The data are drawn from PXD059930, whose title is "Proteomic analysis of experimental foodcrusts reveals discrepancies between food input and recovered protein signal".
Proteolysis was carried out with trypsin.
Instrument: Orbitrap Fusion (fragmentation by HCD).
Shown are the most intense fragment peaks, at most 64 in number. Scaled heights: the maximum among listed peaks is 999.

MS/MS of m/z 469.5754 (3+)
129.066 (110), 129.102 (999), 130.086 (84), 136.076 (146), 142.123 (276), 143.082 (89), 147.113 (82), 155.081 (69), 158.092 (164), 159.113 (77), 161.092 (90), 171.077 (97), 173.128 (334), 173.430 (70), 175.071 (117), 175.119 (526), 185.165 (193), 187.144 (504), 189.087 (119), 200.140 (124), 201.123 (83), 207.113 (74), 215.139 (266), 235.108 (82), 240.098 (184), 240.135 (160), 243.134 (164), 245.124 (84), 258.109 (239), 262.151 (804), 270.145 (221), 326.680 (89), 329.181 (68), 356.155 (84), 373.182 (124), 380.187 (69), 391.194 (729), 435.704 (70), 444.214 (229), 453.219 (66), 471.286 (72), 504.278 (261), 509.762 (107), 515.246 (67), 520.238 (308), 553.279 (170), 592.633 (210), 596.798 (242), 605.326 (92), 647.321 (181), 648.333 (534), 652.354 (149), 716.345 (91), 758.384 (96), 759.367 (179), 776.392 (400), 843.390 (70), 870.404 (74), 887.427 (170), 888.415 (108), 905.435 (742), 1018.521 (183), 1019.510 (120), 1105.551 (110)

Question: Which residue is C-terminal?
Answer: Arginine, symbol R.

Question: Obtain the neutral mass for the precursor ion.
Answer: (m/z − 1.00728) × 3 = 1405.704 Da.

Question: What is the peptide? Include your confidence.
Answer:
  ITSSIEQKEESR 99%

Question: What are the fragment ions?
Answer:
m/z 158.09: y1-NH3
m/z 161.09: internal TS-CO
m/z 171.08: internal TS-H2O
m/z 173.13: internal SI-CO
m/z 175.07: internal SS
m/z 175.12: y1
m/z 187.14: a2
m/z 189.09: internal TS
m/z 201.12: internal SI
m/z 215.14: b2
m/z 240.10: internal EQ-H2O
m/z 243.13: internal IE
m/z 245.12: y2-NH3
m/z 258.11: internal EQ
m/z 262.15: y2
m/z 373.18: y3-H2O
m/z 380.19: y6-NH3^2
m/z 391.19: y3
m/z 444.21: y7-H2O^2
m/z 453.22: y7^2
m/z 509.76: y8^2
m/z 515.25: internal EQKE
m/z 520.24: y4
m/z 553.28: y9^2
m/z 596.80: y10^2
m/z 647.32: y11^2
m/z 648.33: y5
m/z 758.38: y6-H2O
m/z 759.37: y6-NH3
m/z 776.39: y6
m/z 887.43: y7-H2O
m/z 888.42: y7-NH3
m/z 905.44: y7
m/z 1018.52: y8
m/z 1105.55: y9

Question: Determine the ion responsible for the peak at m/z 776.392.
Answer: Identity of m/z 776.392: y6 - the last 6 residues (QKEESR), charge 1+.

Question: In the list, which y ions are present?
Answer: y1, y2, y3, y4, y5, y6, y7, y8, y9, y10 and y11.

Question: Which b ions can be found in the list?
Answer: b2.